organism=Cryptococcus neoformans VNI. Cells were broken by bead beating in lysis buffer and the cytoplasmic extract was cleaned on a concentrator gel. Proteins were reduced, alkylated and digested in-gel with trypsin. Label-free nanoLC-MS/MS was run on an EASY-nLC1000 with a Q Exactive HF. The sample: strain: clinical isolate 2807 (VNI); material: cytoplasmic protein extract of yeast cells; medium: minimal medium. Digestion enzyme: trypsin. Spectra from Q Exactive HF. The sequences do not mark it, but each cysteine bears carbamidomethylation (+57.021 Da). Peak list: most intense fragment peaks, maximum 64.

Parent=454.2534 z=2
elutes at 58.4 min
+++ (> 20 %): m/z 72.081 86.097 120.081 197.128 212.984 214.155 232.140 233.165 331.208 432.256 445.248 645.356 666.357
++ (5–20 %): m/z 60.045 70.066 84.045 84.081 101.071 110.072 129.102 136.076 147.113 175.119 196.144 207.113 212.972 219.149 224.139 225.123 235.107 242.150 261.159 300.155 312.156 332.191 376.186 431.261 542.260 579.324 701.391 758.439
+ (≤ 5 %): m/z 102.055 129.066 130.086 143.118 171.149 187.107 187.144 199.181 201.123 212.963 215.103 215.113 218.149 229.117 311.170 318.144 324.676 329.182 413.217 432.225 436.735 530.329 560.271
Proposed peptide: QLSFTVGR
Confidence: confident
Other candidates: nothing close
PTMs: none
Molecular formula: C40H66N12O12
Monoisotopic mass: 906.4923 Da
Mass error: -0.1 ppm
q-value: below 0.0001
Measured neutral mass: 906.492 Da
Stretches of unproven order: Q1-L2
Peak assignments: y(1) +R = 175.12, y(2) +G = 232.14, y(3) +V = 331.21, y(4) +T = 432.26, y(5) +F = 579.32, y(6) +S = 666.36, b(2) +QL = 242.15, b(3) +S = 329.18, y(2)-17 = 215.11, y(6)-18^2+ = 324.68, b(2)-18 = 224.14, b(2)-17 = 225.12, b(3)-18 = 311.17, b(3)-17 = 312.16, b(5)-17 = 560.27, a(1) = 101.07, a(2) = 214.16, precursor-18^2+ = 445.25, internal LS = 201.12, internal SF-28 = 207.11, internal SF = 235.11, S immonium = 60.05, V immonium = 72.08, Q-17 immonium = 84.05, L/I immonium = 86.10, F immonium = 120.08